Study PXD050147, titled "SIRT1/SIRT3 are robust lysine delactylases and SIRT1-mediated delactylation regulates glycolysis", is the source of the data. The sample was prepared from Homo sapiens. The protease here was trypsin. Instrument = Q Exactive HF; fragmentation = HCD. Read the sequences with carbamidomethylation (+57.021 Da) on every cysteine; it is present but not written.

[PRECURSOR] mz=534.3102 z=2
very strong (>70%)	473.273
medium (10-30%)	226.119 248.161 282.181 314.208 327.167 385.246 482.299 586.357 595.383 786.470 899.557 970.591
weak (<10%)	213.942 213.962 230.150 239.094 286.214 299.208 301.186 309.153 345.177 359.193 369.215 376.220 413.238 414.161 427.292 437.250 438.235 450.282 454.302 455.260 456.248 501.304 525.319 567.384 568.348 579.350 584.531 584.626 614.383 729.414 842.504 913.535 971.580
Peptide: GPALDIK(+72.02)GPK
Certainty: 0.40
Not ruled out: none
Precursor neutral mass: 1066.606 Da
Fragment ions: y3 at 301.186, y4 at 501.304, y5 at 614.383, y6 at 729.414, y7 at 842.504, y8 at 913.535, b3 at 226.119, y7-NH3 2+ at 413.238